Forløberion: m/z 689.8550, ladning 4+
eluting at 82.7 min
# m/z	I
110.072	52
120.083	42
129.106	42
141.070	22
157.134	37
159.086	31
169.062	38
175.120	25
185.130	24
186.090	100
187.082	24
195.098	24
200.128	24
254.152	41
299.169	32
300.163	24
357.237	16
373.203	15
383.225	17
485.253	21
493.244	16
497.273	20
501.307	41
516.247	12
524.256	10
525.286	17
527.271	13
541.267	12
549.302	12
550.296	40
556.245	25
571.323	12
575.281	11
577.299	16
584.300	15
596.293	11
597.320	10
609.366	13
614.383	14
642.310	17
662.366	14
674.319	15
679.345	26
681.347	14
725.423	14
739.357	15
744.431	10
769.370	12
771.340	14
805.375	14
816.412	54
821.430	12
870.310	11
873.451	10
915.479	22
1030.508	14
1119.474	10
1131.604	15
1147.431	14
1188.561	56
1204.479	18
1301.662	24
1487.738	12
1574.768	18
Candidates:
1. GQIALSAANIDKSWIGTDVHELFDR	99%
Modified residues: none
Elemental formula: C122H190N34O39
Calculated mass: 2755.3929 Da
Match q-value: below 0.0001
Precursor neutral mass: 2755.391 Da
Fragment assignments: 110.072 imm. H | 120.083 imm. F | 157.134 int. IA-CO | 169.062 b2-NH3 | 175.120 y1 | 185.130 int. IA | 186.090 b2 | 299.169 b3 | 550.296 y4 | 642.310 y11-H2O(2+) | 679.345 y5 | 816.412 y6 | 915.479 y7 | 1030.508 y8 | 1188.561 y10 | 1301.662 y11 | 1487.738 y12 | 1574.768 y13

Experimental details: Derived from Corynebacterium glutamicum ATCC 13032. Experimental condition: strain: ATCC 13032; genotype: wild type; material: cells; medium: glucose minimal medium; time: late exponential phase; treatment: regular iron; dose: 36 µM iron. Proteins were digested with trypsin. Instrument = TripleTOF 6600.